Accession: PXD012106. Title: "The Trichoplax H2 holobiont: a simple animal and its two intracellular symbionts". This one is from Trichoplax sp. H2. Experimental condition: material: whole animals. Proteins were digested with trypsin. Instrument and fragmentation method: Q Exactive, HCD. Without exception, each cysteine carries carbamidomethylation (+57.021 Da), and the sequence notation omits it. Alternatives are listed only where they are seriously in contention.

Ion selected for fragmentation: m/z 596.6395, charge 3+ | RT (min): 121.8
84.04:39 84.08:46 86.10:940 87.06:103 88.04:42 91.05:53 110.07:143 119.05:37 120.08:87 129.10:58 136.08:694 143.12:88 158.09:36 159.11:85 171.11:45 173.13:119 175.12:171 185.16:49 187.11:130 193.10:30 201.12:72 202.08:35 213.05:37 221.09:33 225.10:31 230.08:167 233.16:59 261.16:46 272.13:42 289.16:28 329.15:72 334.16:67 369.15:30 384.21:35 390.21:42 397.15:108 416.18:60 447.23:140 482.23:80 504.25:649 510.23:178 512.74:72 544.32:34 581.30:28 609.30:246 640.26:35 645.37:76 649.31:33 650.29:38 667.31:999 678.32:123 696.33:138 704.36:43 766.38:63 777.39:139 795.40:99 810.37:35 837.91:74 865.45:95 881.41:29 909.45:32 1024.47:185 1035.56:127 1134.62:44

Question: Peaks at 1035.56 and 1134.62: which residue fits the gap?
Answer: The gap comes to 99.06. The residue that fits is valine (V), residue mass 99.07.

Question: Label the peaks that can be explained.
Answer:
175.12: y1 +R
544.32: y4 +QQL
645.37: y5 +T
865.45: y7 +GY
1035.56: y9 +GL
1134.62: y10 +V
837.91: y15++
201.12: b2 +IS
810.37: b8
158.09: y1-NH3
482.23: b10-NH3++
678.32: b13-NH3++
173.13: a2
84.04: immonium Q-NH3
86.10: immonium L/I
87.06: immonium N
88.04: immonium D
110.07: immonium H
136.08: immonium Y

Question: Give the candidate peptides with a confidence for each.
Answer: ISNDSHVGLGYTQQLR
Probability: 99%
Probably co-isolated: SGDHIVSVNDVYGGTNR (3+, m/z 597.29): y2 289.16, y3 390.21, b4 397.15, y4 447.23, y5 504.25, b5 510.23, b6 609.30, y6 667.31, b7 696.33, y7 766.38, b8 795.40, y8 881.41, b9 909.45, b10 1024.47